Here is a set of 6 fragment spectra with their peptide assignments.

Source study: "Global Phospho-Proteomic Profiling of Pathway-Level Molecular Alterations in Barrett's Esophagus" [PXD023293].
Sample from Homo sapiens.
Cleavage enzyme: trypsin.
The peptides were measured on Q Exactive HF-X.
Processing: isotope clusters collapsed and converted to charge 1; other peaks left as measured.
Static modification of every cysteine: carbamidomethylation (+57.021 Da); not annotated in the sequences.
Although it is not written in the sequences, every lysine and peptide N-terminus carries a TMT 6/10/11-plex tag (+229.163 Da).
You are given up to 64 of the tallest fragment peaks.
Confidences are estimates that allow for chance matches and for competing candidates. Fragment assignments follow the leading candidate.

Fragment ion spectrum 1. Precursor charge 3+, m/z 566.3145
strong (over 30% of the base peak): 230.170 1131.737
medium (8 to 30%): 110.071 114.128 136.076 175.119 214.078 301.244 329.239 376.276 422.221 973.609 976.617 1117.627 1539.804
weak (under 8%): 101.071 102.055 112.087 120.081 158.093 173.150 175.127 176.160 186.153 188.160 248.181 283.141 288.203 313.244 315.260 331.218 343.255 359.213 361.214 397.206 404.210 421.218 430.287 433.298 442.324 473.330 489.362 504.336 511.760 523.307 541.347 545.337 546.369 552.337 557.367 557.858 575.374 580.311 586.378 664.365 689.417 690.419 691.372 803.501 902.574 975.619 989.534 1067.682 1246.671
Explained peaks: {"101.071": "imm Q", "102.055": "imm E", "112.087": "imm R-NH3", "136.076": "imm Y", "158.093": "y1-NH3", "175.119": "y1", "230.170": "tag ion", "288.203": "y2", "331.218": "a1", "359.213": "b1", "580.311": "y4", "1117.627": "b6", "1246.671": "b7"}
Sequences that fit:
1. ESQKADEYLR | 90%
Protein's organism: Homo sapiens; Measured neutral mass: 1695.922 Da

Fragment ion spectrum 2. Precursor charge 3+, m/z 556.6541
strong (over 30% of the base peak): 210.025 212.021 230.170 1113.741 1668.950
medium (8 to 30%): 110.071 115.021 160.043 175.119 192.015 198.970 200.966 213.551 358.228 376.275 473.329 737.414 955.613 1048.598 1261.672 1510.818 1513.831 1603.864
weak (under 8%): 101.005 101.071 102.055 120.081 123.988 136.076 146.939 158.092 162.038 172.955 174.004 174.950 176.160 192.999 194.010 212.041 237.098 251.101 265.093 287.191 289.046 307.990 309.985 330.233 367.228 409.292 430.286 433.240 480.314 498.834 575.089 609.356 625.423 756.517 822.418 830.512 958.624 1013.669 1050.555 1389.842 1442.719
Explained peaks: {"101.071": "imm Q", "102.055": "imm E", "110.071": "imm H", "230.170": "tag ion", "367.228": "b1", "376.275": "y1", "433.240": "b5 2+", "480.314": "b2", "609.356": "b3", "737.414": "b4"}
Sequences that fit:
1. HLEQQEGQLK | 90%
Protein's organism: Homo sapiens; Measured neutral mass: 1666.940 Da

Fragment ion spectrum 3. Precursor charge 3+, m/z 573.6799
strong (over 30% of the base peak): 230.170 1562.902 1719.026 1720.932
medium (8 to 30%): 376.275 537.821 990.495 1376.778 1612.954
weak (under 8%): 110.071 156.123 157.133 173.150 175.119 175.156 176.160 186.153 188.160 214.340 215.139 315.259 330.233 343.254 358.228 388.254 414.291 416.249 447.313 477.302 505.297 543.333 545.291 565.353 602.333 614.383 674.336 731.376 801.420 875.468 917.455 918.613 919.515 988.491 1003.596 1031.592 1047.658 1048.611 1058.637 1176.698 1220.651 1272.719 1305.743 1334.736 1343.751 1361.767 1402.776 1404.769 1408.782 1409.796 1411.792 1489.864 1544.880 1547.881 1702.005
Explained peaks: {"230.170": "tag ion", "315.259": "a1", "343.254": "b1", "376.275": "y1", "414.291": "b2", "447.313": "y2", "543.333": "b3", "801.420": "b5", "918.613": "y4", "1047.658": "y5", "1176.698": "y6", "1272.719": "b7", "1305.743": "y7", "1343.751": "b8", "1376.778": "y8", "1719.026": "precursor"}
Sequences that fit:
1. LAEEENKAK | 90%
Protein's organism: Homo sapiens; Measured neutral mass: 1718.018 Da

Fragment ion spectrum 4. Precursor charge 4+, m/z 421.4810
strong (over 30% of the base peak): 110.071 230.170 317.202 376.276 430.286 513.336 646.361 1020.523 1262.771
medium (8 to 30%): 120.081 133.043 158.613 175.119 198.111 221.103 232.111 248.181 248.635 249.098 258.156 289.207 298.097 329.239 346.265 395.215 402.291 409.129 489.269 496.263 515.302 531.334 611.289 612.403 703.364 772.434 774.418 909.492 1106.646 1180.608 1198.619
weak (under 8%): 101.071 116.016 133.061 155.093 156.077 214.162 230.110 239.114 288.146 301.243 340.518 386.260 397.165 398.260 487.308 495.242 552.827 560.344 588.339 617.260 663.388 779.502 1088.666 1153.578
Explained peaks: {"101.071": "imm Q", "110.071": "imm H", "133.043": "imm C(cam)", "230.170": "tag ion", "289.207": "a1", "298.097": "int HC", "317.202": "b1", "376.276": "y1", "397.165": "int HCV", "402.291": "a2", "430.286": "b2", "513.336": "y2", "531.334": "b3", "612.403": "y3", "646.361": "b4", "772.434": "y4", "774.418": "b5", "909.492": "y5", "1020.523": "y6-NH3"}
Sequences that fit:
1. SLTDQHCVHK | 99%
Protein's organism: Homo sapiens; Measured neutral mass: 1681.895 Da

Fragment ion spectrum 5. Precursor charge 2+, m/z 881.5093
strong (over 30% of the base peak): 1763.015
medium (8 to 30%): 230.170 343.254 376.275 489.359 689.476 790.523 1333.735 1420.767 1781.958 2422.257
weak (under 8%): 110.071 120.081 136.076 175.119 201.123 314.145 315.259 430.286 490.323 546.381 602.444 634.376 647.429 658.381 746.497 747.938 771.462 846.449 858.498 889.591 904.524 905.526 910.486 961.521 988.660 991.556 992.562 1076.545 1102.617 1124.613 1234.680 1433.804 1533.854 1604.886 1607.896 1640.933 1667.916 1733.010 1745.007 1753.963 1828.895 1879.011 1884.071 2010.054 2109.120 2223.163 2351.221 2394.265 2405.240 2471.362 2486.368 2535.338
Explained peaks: {"120.081": "imm F", "175.119": "y1", "230.170": "tag ion", "315.259": "a1", "343.254": "b1", "430.286": "b2", "658.381": "b4", "771.462": "b5", "858.498": "b6", "904.524": "y8", "991.556": "y9", "1102.617": "b8"}
Sequences that fit:
1. ISPMLSPFISSVVR | 90%
Protein's organism: Homo sapiens; Measured neutral mass: 1761.004 Da

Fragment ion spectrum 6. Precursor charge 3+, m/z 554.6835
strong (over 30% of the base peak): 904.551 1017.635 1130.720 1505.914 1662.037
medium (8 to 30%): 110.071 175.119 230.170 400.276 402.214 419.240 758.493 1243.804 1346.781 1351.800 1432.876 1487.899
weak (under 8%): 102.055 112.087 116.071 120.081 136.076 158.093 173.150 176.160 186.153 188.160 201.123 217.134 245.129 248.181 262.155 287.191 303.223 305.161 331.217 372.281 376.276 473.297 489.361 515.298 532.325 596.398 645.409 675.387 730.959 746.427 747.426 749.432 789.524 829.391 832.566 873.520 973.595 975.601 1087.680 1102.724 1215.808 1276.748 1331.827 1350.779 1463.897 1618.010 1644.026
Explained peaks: {"112.087": "imm R-NH3", "120.081": "imm F", "158.093": "y1-NH3", "175.119": "y1", "217.134": "int PF-CO", "230.170": "tag ion", "245.129": "int PF", "303.223": "a1", "305.161": "y2-NH3", "331.217": "b1", "402.214": "y3-NH3", "419.240": "y3", "515.298": "y4-NH3", "532.325": "y4", "645.409": "y5", "758.493": "y6", "789.524": "b3", "873.520": "y7", "904.551": "b4", "1017.635": "b5", "1102.724": "a6", "1130.720": "b6", "1215.808": "a7", "1243.804": "b7", "1331.827": "y9", "1662.037": "precursor"}
Sequences that fit:
1. TTKDIILPFR | 99%
Protein's organism: Homo sapiens; Measured neutral mass: 1661.029 Da